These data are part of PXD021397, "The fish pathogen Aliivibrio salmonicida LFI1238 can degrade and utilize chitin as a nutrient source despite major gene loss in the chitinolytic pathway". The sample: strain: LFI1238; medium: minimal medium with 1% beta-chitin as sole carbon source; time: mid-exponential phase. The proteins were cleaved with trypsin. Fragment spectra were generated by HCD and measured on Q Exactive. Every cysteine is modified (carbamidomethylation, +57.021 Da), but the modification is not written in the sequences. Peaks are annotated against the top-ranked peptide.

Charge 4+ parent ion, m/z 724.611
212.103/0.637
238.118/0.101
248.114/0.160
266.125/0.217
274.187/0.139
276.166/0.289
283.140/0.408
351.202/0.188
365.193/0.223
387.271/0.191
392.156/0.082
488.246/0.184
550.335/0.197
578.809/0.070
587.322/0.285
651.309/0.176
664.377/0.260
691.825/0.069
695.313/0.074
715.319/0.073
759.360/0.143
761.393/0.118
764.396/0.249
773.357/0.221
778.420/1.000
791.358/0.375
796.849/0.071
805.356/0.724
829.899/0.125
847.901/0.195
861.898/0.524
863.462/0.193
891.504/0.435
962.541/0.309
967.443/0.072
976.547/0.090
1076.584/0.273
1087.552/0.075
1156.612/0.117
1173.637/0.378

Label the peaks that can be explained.
274.187 -> y2 +VR, 387.271 -> y3 +L, 550.335 -> y4 +Y, 664.377 -> y5 +N, 778.420 -> y6 +N, 891.504 -> y7 +L, 962.541 -> y8 +A, 1076.584 -> y9 +N, 1173.637 -> y10 +P, 587.322 -> y10^2+, 266.125 -> b3 +HGA, 365.193 -> b4 +V, 695.313 -> b12^2+, 805.356 -> b14^2+ +GY, 861.898 -> b15^2+ +L, 967.443 -> b17^2+ +PN, 761.393 -> y6-NH3, 1156.612 -> y10-NH3, 578.809 -> y10-NH3^2+, 248.114 -> b3-H2O, 796.849 -> b14-NH3^2+, 212.103 -> PN internal, 283.140 -> PNA internal, 392.156 -> NNY internal

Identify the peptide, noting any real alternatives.
HGAVSVM[+15.9949]QYRDEGYLPNALNNYLVR
Assignment confidence: 0.99
Probably co-isolated: GLSGGTLVLYPDTR/2 at m/z 724.89, with 276.166 -> y2, 488.246 -> y4, 651.309 -> y5, 764.396 -> y6, 863.462 -> y7, 976.547 -> y8